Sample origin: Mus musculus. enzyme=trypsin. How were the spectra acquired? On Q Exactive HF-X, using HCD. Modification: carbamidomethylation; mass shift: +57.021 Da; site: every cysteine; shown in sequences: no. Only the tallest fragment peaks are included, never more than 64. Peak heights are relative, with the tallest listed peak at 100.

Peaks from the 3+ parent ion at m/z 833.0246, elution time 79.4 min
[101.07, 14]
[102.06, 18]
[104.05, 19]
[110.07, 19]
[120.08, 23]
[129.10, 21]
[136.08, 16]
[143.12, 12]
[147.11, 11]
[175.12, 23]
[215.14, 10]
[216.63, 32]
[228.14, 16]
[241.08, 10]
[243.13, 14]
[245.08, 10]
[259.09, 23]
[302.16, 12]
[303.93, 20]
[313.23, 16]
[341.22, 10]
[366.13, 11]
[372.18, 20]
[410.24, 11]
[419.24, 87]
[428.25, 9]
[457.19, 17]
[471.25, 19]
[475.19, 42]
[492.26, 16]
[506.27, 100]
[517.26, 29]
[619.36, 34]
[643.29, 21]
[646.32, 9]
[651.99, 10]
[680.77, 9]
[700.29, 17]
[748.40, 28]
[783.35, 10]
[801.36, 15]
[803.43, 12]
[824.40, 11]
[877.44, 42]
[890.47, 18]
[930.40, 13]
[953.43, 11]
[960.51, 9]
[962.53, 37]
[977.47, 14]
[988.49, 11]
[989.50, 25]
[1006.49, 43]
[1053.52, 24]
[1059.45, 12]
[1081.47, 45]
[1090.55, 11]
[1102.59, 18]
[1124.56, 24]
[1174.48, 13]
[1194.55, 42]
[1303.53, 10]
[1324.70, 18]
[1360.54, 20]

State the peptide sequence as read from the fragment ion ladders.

The precursor sits at m/z 833.0246 with charge 3+, so the neutral mass is 2496.052 Da.

The y series goes from the C-terminus, and its starting value is water plus a proton (19.018):
y1 175.12: +156.10 = R
y3 419.24: +244.12 = a mass that would fit F + P, or L/I + M
y4 506.27: +87.03 = S
y5 619.36: +113.09 = L/I
y6 748.40: +129.04 = E
y7 877.44: +129.04 = E
y8 1006.49: +129.05 = E
y10 1194.55: +188.06 = a mass that would fit G + M, or S + T
End of the y ladder to MH+: 1302.51 = an unassigned stretch

From the N-terminus, the b series, with one proton (1.007) as its origin:
b(n) 475.19: +474.18 = an unassigned stretch
b(n) 643.29: +168.10 = a mass that would fit A + P
b(n) 700.29: +57.00 = G
b(n) 801.36: +101.07 = T
b(n) 930.40: +129.04 = E
b(n) 1059.45: +129.05 = E
b(n) 1174.48: +115.03 = D
b(n) 1303.53: +129.05 = E
b(n) 1360.54: +57.01 = G

Joining the ladders at b 1360.54 and y 1006.49: 131.04 = M

Result: <474.18><168.10>GTEEDEGMEEELS<244.12>R, incomplete where a mass is shown. L = Leu or Ile.

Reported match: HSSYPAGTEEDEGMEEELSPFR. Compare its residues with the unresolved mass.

HSSY accounts for the 474.18 gap (calc. 474.186).
PA accounts for the 168.10 gap (calc. 168.090).
PF accounts for the 244.12 gap (calc. 244.121).
Whole peptide: calculated 2496.039 Da, measured 2496.052.

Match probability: 0.99
Interpreted peaks: 506.27 y(4), 419.24 y(3), 1006.49 y(8), 1194.55 y(10), 475.19 b(4), 877.44 y(7), 619.36 y(5), 748.40 y(6), 175.12 y(1), 120.08 immonium F, 643.29 b(6), 1360.54 b(13), 372.18 internal-EEL, 104.05 immonium M, 110.07 immonium H, 102.06 immonium E, 700.29 b(7), 457.19 b(4)-18, 136.08 immonium Y, 801.36 b(8), 243.13 internal-EL, 1174.48 b(11), 930.40 b(9), 1059.45 b(10), 1303.53 b(12), 783.35 b(8)-18, 215.14 internal-EL-28, 245.08 internal-ED, 680.77 b(13)^2+